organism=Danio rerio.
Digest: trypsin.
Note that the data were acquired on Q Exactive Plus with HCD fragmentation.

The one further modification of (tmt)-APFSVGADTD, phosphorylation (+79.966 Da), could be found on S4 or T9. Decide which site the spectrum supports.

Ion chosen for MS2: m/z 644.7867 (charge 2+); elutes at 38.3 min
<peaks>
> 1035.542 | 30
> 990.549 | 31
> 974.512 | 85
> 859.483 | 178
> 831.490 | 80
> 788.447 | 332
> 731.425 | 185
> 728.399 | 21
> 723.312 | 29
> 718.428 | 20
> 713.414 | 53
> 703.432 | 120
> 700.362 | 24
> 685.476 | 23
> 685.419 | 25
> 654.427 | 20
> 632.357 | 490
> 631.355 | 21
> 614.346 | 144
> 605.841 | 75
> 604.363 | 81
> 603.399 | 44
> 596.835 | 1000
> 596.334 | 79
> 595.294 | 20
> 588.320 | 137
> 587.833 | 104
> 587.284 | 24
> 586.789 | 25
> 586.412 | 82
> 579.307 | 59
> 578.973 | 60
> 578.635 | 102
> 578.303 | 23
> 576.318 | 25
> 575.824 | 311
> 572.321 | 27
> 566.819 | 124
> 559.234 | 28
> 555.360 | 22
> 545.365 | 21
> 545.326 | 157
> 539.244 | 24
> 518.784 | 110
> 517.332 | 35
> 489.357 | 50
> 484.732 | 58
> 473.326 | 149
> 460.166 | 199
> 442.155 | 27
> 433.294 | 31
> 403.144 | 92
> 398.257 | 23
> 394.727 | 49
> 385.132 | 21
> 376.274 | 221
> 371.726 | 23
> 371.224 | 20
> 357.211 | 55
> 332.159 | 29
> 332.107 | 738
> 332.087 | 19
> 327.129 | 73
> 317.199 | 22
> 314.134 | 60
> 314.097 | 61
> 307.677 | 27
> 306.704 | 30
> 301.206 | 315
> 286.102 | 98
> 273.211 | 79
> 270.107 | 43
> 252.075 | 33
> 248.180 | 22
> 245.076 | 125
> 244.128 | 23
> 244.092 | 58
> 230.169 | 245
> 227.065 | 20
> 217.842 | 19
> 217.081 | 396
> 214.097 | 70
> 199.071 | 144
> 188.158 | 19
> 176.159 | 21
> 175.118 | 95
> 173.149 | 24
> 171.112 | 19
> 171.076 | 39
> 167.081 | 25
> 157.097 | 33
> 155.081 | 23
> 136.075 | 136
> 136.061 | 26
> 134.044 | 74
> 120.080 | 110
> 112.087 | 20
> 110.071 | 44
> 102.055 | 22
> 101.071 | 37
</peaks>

For b4+ at 632.357, b5+ at 731.425 and b6+ at 788.447, T9 gives a match and placement on S4 gives none. The location is T9: (tmt)-APFSVGADT(ph)D.

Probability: 0.99
Interpreted peaks: [(134.04, "y1+"), (301.21, "b1+"), (398.26, "b2+"), (545.33, "b3+"), (632.36, "b4+"), (731.43, "b5+"), (788.45, "b6+"), (859.48, "b7+"), (974.51, "b8+"), (217.08, "y2-H3PO4+"), (332.11, "y3-H3PO4+"), (403.14, "y4-H3PO4+"), (460.17, "y5-H3PO4+"), (559.23, "y6-H3PO4+"), (614.35, "b4-H2O+"), (713.41, "b5-H2O+"), (273.21, "a1+"), (517.33, "a3+"), (604.36, "a4+"), (703.43, "a5+"), (831.49, "a7+"), (157.10, "VG internal"), (244.09, "GAD internal"), (244.13, "SVG internal"), (332.16, "PFS internal"), (120.08, "imm. F"), (230.17, "tag ion")]